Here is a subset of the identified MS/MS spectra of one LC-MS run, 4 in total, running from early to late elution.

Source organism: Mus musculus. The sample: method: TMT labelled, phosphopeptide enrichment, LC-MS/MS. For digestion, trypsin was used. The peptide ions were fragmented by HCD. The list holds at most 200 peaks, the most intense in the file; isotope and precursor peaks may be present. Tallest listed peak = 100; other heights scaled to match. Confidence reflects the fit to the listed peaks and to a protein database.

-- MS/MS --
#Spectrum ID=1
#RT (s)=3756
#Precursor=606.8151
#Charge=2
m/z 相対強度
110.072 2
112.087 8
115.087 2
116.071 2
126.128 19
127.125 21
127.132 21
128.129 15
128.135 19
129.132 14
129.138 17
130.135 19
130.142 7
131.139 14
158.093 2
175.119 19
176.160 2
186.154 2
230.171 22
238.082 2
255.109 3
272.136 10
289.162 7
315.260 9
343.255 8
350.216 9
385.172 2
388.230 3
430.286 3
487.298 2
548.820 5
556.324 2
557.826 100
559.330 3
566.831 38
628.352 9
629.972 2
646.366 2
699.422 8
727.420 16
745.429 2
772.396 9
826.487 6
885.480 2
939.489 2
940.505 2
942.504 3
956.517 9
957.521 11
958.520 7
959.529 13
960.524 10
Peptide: [TMT6plex]-LSES[Phospho]VVNR [99%]
Calculated monoisotopic mass: 1211.6114 Da; Bonds covered: 7 of 7
Labelled peaks: precursor-H3PO4 2+ (557.826); whole tag (230.171); tag reporter (127.125); tag reporter (127.132); y(1) (175.119); tag reporter (128.135); tag reporter (126.128); tag reporter (130.135); tag reporter (129.138); b(5)-H3PO4 (727.420); tag reporter (128.129); tag reporter (129.132); tag reporter (131.139); y(2)-NH3 (272.136); a(1) (315.260); y(7)-H3PO4 (772.396); b(4)-H3PO4 (628.352); imm(R-NH3) (112.087); b(1) (343.255); y(2) (289.162); tag reporter (130.142); b(6)-H3PO4 (826.487); b(2) (430.286); b(3) (559.330); y(3) (388.230); y(4) (487.298); y(5)-H3PO4 (556.324); y(1)-NH3 (158.093)

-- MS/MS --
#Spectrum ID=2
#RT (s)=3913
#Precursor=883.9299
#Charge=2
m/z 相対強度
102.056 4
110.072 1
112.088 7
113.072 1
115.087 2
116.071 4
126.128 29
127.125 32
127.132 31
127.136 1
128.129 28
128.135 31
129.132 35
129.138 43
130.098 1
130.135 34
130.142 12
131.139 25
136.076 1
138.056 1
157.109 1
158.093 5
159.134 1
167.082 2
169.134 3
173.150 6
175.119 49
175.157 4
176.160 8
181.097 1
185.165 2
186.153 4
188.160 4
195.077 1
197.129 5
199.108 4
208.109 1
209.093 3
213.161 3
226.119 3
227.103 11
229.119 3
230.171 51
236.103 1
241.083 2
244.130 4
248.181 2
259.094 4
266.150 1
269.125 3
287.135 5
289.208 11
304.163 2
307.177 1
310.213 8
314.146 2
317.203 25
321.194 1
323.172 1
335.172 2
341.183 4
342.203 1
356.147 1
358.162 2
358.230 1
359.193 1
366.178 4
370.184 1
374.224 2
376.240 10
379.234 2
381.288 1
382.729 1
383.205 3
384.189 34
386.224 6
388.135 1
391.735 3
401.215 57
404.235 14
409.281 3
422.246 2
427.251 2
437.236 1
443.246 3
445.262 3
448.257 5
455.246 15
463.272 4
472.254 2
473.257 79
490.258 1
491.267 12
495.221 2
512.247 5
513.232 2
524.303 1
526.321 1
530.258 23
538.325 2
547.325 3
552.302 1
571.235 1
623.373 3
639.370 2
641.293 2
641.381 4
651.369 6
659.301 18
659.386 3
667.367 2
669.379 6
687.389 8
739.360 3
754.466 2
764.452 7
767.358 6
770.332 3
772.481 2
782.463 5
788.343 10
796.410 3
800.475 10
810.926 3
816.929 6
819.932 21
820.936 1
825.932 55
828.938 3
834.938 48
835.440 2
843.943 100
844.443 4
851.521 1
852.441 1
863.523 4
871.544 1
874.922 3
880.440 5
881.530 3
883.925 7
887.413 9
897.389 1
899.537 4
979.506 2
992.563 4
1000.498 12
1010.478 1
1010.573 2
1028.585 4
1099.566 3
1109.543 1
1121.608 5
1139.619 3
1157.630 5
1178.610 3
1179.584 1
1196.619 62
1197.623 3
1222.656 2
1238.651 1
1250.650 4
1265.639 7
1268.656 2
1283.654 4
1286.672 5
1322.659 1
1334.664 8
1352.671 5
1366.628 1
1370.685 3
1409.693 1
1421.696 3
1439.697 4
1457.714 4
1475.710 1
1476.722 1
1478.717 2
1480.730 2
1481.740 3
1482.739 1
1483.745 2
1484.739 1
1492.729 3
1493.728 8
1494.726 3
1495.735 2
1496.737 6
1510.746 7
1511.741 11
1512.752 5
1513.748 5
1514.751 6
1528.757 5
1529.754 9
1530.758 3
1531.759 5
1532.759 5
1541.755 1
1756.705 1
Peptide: [TMT6plex]-SSS[Phospho]PVLVEEEPER [98%]
Calculated monoisotopic mass: 1765.8338 Da; Bonds covered: 12 of 12
Labelled peaks: b(3)-H3PO4 (473.257); y(10) (1196.619); y(3) (401.215); whole tag (230.171); y(1) (175.119); precursor-H3PO4 2+ (834.938); tag reporter (129.138); tag reporter (129.132); tag reporter (130.135); y(3)-NH3 (384.189); tag reporter (127.125); tag reporter (127.132); tag reporter (128.135); tag reporter (126.128); tag reporter (128.129); tag reporter (131.139); b(1) (317.203); y(4) (530.258); y(5) (659.301); b(2) (404.235); y(8) (1000.498); tag reporter (130.142); a(1) (289.208); EP internal (227.103); y(6) (788.343); a(2) (376.240); y(7) (887.413); PVL internal (310.213); precursor 2+ (883.925); y(11)-H3PO4 (1265.639); imm(R-NH3) (112.088); b(5)-H3PO4 (669.379); b(5) (767.358); b(2)-H2O (386.224); b(6)-H3PO4 (782.463); b(6) (880.440); y(1)-NH3 (158.093); y(2)-NH3 (287.135); PV internal (197.129); y(4)-H2O (512.247); y(12)-H3PO4 (1352.671); EP-CO internal (199.108); EE internal (259.094); imm(E) (102.056); PVLV internal (409.281); y(10) 13C (1197.623); b(7)-H3PO4 (881.530); y(9) (1099.566); PV-CO internal (169.134); y(6)-H2O (770.332); y(10)-H2O (1178.610); a(5) (739.360); y(3)-H2O (383.205); EP-H2O internal (209.093); b(9)-H3PO4 (1139.619); VE internal (229.119); VL internal (213.161); precursor-H2O 2+ (874.922); y(5)-H2O (641.293); VL-CO internal (185.165); b(8)-H3PO4 (1010.573); b(10)-H3PO4 (1268.656); VEE internal (358.162); EE-H2O internal (241.083); PVLVEE internal (667.367); y(2) (304.163); y(4)-NH3 (513.232); precursor-H3PO4 2+ 13C (835.440); PVLVE internal (538.325); b(7) (979.506); y(1)-H2O (157.109); a(6) (852.441); y(10)-NH3 (1179.584); b(3) (571.235); EEP internal (356.147); EEE internal (388.135); b(10) (1366.628); tag reporter (127.136); LVE internal (342.203)

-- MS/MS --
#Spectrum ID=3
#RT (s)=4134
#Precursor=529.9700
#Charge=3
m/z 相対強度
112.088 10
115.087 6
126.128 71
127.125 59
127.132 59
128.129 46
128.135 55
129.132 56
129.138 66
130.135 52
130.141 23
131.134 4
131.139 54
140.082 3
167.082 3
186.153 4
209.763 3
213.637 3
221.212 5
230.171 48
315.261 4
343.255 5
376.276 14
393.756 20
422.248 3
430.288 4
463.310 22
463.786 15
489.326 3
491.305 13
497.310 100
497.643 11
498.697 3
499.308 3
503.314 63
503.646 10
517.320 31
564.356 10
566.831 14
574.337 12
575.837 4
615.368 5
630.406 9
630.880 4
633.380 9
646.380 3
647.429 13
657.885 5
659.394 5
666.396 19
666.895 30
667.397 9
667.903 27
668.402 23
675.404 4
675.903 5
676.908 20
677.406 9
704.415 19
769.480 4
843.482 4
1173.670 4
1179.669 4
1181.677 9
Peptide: [TMT6plex]-LSSLRAS[Phospho]TSK[TMT6plex] [99%]
Calculated monoisotopic mass: 1586.8799 Da; Bonds covered: 8 of 9
Labelled peaks: precursor-H3PO4 3+ (497.310); tag reporter (126.128); tag reporter (129.138); tag reporter (127.125); tag reporter (127.132); tag reporter (129.132); tag reporter (128.135); tag reporter (131.139); tag reporter (130.135); whole tag (230.171); tag reporter (128.129); b(3) (517.320); tag reporter (130.141); y(2) (463.310); b(5) 2+ (393.756); y(5)-H3PO4 (704.415); b(7)-H3PO4 2+ (463.786); y(1) (376.276); y(9)-H3PO4 2+ (574.337); precursor-H3PO4 3+ 13C (497.643); y(3) (564.356); imm(R-NH3) (112.088); y(4)-H3PO4 (633.380); b(4) (630.406); b(1) (343.255); b(5)-NH3 (769.480); b(2) (430.288); tag reporter (131.134); a(1) (315.261); a(3) (489.326); b(3)-H2O (499.308)

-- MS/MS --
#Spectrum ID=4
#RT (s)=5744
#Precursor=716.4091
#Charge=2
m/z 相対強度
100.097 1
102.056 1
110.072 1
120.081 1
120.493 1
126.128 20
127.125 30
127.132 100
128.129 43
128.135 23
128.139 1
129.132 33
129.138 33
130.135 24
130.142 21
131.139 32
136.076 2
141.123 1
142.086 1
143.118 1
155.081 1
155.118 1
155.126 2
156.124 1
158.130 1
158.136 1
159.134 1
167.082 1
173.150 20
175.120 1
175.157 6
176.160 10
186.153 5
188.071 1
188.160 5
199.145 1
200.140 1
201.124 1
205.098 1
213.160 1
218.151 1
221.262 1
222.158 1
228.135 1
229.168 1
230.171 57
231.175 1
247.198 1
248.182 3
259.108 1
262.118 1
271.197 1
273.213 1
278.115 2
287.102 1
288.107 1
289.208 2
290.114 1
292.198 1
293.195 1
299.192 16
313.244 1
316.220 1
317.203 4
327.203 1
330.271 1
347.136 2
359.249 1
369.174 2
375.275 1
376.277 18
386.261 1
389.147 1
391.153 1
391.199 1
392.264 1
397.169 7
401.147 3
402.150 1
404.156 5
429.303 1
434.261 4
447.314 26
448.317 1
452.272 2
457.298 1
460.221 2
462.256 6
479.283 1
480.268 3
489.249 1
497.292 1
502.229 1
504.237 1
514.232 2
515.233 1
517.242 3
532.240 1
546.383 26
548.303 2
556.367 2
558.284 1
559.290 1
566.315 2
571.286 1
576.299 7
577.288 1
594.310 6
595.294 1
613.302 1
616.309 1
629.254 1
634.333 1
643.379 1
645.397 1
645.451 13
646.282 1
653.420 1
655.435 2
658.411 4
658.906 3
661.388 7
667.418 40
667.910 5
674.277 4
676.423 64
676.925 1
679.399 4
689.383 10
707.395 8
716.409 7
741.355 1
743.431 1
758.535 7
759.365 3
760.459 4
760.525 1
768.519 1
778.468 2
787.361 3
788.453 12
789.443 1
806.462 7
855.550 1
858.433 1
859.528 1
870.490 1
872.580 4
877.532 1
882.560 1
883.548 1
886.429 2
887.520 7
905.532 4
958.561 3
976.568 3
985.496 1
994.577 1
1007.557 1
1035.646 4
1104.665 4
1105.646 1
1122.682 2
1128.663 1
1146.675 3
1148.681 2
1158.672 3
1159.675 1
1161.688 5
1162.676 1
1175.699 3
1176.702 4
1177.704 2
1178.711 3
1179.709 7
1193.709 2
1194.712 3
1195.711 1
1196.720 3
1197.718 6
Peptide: [TMT6plex]-S[Phospho]YNLVVAK[TMT6plex] [99%]
Calculated monoisotopic mass: 1430.7940 Da; Bonds covered: 7 of 7
Labelled peaks: tag reporter (127.132); whole tag (230.171); tag reporter (128.129); precursor-H3PO4 2+ (667.418); tag reporter (129.132); tag reporter (129.138); tag reporter (131.139); tag reporter (127.125); y(3) (546.383); y(2) (447.314); tag reporter (130.135); tag reporter (128.135); tag reporter (130.142); tag reporter (126.128); y(1) (376.277); y(4) (645.451); b(5)-H3PO4 (788.453); b(4)-H3PO4 (689.383); precursor-H2O 2+ (707.395); b(3)-H3PO4 (576.299); precursor 2+ (716.409); b(6)-H3PO4 (887.520); b(1) (397.169); y(5) (758.535); b(2)-H3PO4 (462.256); y(6) (872.580); y(7) (1035.646); b(3) (674.277); a(4) (759.365); b(4) (787.361); b(7)-H3PO4 (958.561); a(1) (369.174); b(5) (886.429); imm(Y) (136.076); a(5) (858.433); NLV internal (327.203); YNL internal (391.199); y(6)-NH3 (855.550); b(6) (985.496); y(2) 13C (448.317); a(3) (646.282); tag reporter (128.139); y(1)-NH3 (359.249); a(2) (532.240); y(2)-H2O (429.303); whole tag 13C (231.175)